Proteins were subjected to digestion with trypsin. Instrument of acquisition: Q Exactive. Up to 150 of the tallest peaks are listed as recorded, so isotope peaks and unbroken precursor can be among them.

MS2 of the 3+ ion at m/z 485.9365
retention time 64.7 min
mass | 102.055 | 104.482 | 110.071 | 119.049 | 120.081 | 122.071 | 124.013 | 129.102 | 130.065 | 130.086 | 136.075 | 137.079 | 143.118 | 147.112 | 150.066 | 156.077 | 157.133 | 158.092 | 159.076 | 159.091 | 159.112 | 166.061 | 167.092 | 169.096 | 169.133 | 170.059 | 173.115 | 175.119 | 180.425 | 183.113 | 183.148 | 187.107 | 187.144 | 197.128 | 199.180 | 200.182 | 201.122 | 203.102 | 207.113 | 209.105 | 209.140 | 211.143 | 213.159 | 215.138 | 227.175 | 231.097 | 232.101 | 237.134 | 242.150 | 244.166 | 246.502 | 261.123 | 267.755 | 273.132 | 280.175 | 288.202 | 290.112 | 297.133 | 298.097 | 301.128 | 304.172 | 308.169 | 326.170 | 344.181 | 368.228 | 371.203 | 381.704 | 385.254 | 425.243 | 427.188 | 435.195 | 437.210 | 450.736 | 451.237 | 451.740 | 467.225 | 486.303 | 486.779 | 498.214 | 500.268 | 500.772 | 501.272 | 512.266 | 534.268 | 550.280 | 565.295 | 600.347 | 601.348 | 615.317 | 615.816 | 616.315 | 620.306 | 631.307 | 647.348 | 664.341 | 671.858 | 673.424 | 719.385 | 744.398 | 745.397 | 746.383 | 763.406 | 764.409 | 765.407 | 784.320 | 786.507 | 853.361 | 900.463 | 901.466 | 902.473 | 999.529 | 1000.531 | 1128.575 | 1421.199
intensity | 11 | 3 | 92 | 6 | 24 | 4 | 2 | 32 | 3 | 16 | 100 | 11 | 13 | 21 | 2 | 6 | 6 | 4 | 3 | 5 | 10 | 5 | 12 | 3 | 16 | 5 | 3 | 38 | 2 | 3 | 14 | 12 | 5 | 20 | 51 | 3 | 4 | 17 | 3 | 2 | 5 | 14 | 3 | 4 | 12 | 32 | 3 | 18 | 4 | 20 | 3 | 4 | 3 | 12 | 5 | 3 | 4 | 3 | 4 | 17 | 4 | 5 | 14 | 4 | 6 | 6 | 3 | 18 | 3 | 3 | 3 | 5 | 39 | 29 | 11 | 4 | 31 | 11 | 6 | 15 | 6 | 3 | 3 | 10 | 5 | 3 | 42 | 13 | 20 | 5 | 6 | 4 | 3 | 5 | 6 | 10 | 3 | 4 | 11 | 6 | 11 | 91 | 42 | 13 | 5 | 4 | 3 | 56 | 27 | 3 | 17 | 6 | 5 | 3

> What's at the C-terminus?
R, that is, arginine.

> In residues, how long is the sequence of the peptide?
The peptide has 12 residues.

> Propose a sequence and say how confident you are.
ILTEVHYNTPLR, probability 0.99

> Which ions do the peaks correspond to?
y1 = 175.119, y2 = 288.202, y3 = 385.254, y5 = 600.347, y6 = 763.406, y7 = 900.463, y7^2 = 450.736, y8 = 999.529, y8^2 = 500.268, y9 = 1128.575, y10^2 = 615.317, y11^2 = 671.858, b2 = 227.175, y1-NH3 = 158.092, y3-NH3 = 368.228, y6-NH3 = 746.383, a2 = 199.180, int PL-CO = 183.148, int LT-CO = 187.144, int LT-H2O = 197.128, int TE-CO = 203.102, int VH-CO = 209.140, int PL = 211.143, int LT = 215.138, int TE = 231.097, int VH = 237.134, int HY-CO = 273.132, int HY = 301.128, int LTE-H2O = 326.170, int LTE = 344.181, int TEVH = 467.225, immonium E = 102.055, immonium H = 110.071, immonium Y = 136.075, immonium Y isotope = 137.079, a2 isotope = 200.182, int TE isotope = 232.101, y7^2 isotope = 451.237, y7^2 2nd isotope = 451.740, y8^2 isotope = 500.772, y8^2 2nd isotope = 501.272, y5 isotope = 601.348, y10^2 isotope = 615.816, y10^2 2nd isotope = 616.315, y6 isotope = 764.409, y6 2nd isotope = 765.407, y7 isotope = 901.466, y7 2nd isotope = 902.473, y8 isotope = 1000.531